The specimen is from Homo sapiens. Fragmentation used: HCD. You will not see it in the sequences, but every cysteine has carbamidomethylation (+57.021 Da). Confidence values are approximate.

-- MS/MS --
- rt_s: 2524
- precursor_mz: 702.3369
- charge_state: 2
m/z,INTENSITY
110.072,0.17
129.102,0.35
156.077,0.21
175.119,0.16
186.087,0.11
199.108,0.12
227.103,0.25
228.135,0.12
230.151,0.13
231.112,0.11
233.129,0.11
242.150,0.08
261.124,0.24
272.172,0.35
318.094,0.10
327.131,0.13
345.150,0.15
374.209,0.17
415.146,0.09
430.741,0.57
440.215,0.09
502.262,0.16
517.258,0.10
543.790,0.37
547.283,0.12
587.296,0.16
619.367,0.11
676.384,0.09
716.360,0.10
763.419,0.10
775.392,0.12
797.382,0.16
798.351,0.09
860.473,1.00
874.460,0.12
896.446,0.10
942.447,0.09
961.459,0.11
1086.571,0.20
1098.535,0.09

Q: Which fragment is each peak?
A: 175.12 (y1 +R); 272.17 (y2 +P); 619.37 (y5 +PHL); 676.38 (y6 +G); 763.42 (y7 +S); 860.47 (y8 +P); 430.74 (y8++); 1086.57 (y10 +PE); 543.79 (y10++); 318.09 (b3 +SDD); 415.15 (b4 +P); 199.11 (internal PE-CO); 227.10 (internal PE); 110.07 (imm. H)

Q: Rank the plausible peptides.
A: SDDPEPSGPHLPR
ID confidence: 90%
Other candidates: none in contention